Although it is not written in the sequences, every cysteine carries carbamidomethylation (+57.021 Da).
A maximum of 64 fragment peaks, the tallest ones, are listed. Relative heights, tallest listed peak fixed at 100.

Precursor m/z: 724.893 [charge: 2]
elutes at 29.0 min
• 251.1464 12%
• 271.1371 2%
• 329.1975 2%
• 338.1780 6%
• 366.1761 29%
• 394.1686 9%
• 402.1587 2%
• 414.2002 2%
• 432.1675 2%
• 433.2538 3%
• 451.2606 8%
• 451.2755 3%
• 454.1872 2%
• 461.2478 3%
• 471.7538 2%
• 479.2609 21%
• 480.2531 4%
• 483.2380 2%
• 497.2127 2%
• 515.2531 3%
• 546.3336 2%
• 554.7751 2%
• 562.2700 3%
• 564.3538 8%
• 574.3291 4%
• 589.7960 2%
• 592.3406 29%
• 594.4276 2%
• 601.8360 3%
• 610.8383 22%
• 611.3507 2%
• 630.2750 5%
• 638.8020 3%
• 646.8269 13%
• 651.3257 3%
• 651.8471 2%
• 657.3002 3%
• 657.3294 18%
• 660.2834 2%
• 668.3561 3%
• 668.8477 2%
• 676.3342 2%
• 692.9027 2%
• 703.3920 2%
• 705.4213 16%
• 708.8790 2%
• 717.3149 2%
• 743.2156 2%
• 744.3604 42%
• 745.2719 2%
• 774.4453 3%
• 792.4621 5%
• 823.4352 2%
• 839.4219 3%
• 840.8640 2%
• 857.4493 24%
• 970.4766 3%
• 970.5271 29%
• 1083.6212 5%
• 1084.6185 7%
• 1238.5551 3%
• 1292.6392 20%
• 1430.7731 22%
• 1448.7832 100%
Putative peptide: IDHLLLSPQAADR
Est. probability: 0.99
Formula: C63H105N19O20
Calculated mass: 1447.7783 Da
Bonds covered: 7 of 12
Taxon: Caulobacter vibrioides
What each peak is:
int QAA 271.1371
a(3) 338.1780
b(3) 366.1761
b(4)-H2O 461.2478
b(4) 479.2609
b(5)-H2O 574.3291
b(5) 592.3406
y(11)-H2O++ 601.8360
y(11)++ 610.8383
y(6) 657.3294
y(12)++ 668.3561
b(6) 705.4213
y(7) 744.3604
b(7)-H2O 774.4453
b(7) 792.4621
y(8)-H2O 839.4219
y(8) 857.4493
y(9) 970.5271
y(10) 1083.6212
y(10) 13C 1084.6185
parent 1448.7832

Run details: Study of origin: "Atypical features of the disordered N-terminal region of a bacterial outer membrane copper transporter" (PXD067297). This one is from Caulobacter vibrioides NA1000. Sample conditions: strain: NA1000; medium: PYE. Protein cleavage by trypsin. What were the spectra measured on? timsTOF Pro.